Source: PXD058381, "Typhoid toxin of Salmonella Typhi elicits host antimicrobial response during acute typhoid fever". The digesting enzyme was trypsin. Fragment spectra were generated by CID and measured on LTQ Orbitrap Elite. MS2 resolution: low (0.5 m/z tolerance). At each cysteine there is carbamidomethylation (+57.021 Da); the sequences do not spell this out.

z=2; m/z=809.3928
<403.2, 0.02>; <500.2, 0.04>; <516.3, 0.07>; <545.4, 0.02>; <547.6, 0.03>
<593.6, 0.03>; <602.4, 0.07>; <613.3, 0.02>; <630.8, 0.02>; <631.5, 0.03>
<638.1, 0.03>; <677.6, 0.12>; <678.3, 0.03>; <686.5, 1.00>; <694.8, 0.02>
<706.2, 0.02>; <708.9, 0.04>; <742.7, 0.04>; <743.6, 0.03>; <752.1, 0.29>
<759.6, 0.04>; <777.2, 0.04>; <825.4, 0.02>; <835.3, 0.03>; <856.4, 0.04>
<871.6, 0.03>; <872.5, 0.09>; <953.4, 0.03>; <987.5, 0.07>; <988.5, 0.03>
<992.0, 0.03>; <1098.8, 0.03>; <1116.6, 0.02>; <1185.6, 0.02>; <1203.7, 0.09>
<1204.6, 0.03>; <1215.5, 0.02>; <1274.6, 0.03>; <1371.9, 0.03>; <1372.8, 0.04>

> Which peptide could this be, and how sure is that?
DMPASEDLQDLQKK (confidence 0.99)

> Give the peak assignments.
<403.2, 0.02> [y3]; <500.2, 0.04> [none]; <516.3, 0.07> [y4]; <545.4, 0.02> [none]; <547.6, 0.03> [none]
<593.6, 0.03> [none]; <602.4, 0.07> [y10++]; <613.3, 0.02> [b6-H2O]; <630.8, 0.02> [none]; <631.5, 0.03> [y5]
<638.1, 0.03> [y11++]; <677.6, 0.12> [y12-H2O++]; <678.3, 0.03> [none]; <686.5, 1.00> [y12++]; <694.8, 0.02> [none]
<706.2, 0.02> [none]; <708.9, 0.04> [none]; <742.7, 0.04> [none]; <743.6, 0.03> [none]; <752.1, 0.29> [y13++]
<759.6, 0.04> [y6]; <777.2, 0.04> [none]; <825.4, 0.02> [none]; <835.3, 0.03> [none]; <856.4, 0.04> [none]
<871.6, 0.03> [none]; <872.5, 0.09> [y7]; <953.4, 0.03> [none]; <987.5, 0.07> [none]; <988.5, 0.03> [none]
<992.0, 0.03> [none]; <1098.8, 0.03> [y9-H2O]; <1116.6, 0.02> [y9]; <1185.6, 0.02> [y10-H2O]; <1203.7, 0.09> [y10]
<1204.6, 0.03> [y10 13C]; <1215.5, 0.02> [b11]; <1274.6, 0.03> [y11]; <1371.9, 0.03> [y12]; <1372.8, 0.04> [none]

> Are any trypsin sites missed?
1 (after K13).